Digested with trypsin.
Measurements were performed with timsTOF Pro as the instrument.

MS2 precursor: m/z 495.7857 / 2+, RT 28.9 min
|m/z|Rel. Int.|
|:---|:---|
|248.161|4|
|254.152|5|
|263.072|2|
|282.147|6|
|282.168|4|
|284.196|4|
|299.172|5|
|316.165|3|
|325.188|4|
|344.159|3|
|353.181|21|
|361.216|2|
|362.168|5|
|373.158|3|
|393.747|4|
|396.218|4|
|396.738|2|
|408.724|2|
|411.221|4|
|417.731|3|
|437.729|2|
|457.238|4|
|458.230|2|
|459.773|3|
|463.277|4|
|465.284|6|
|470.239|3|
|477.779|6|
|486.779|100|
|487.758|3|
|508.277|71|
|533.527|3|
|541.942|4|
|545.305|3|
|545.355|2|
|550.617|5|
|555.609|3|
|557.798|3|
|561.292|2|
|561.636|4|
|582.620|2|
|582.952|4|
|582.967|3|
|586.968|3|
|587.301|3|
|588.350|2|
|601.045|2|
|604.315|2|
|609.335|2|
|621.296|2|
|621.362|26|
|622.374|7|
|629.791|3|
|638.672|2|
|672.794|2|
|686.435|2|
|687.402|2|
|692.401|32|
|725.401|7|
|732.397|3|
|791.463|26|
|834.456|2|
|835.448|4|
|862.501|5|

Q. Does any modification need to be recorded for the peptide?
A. No modification to report.

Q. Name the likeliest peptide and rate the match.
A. QAVALPYTK
Reliability: confident

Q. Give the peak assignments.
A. p-H2O++ 486.779, y_4 508.277, y_6 692.401, y_5 621.362, y_7 791.463, b_4-NH3 353.181, b_7-H2O 725.401, b_3-NH3 282.147, b_5-H2O 465.284, y_8 862.501, b_3 299.172, y_2 248.161, internal-VAL 284.196, y_3 411.221

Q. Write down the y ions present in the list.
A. y2, y3, y4, y5, y6, y7 and y8.